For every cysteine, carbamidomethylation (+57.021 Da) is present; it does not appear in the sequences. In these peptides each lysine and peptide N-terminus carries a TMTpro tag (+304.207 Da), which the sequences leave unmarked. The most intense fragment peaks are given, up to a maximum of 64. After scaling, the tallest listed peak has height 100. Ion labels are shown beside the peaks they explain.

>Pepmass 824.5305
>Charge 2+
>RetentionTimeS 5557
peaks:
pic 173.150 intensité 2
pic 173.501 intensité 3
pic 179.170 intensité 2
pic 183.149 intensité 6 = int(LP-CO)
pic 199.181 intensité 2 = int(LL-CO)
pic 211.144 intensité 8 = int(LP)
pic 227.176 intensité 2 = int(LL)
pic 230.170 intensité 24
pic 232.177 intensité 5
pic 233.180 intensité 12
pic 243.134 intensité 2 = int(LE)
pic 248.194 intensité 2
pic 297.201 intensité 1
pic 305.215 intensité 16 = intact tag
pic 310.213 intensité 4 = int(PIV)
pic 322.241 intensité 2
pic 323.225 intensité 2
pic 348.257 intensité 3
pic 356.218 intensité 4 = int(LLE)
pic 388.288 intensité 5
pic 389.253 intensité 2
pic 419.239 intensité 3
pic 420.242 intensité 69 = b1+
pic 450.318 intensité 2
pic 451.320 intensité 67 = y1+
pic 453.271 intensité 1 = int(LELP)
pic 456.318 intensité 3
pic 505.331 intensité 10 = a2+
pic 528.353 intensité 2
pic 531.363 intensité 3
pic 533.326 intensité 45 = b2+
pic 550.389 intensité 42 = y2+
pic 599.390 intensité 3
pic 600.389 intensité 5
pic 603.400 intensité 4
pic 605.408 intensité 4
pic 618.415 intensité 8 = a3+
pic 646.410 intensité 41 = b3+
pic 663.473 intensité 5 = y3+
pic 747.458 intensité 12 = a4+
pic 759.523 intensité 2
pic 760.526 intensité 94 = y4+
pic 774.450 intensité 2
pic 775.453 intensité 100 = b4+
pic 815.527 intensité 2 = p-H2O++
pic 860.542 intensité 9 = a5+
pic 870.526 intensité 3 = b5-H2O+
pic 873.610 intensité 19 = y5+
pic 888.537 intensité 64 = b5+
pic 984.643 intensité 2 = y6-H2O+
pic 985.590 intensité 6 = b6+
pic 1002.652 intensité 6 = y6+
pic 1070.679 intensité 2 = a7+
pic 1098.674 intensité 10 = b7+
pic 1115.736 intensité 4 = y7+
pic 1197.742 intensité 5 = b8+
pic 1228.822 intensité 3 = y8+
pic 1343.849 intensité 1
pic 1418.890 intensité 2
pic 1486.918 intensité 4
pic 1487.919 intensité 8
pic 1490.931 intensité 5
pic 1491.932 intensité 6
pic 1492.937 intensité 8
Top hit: DLLELPIVK
P(correct): 99%
Formula: C65[13C]14H136N12[15N]4O20
Precursor error: -0.2 ppm
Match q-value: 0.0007
Observed mass: 1647.046 Da

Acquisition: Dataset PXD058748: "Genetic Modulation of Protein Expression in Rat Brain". The sample was taken from Rattus norvegicus. Conditions of this sample: material: whole brain. The protein sample was treated with trypsin for digestion. Instrument = Orbitrap Fusion; fragmentation = HCD.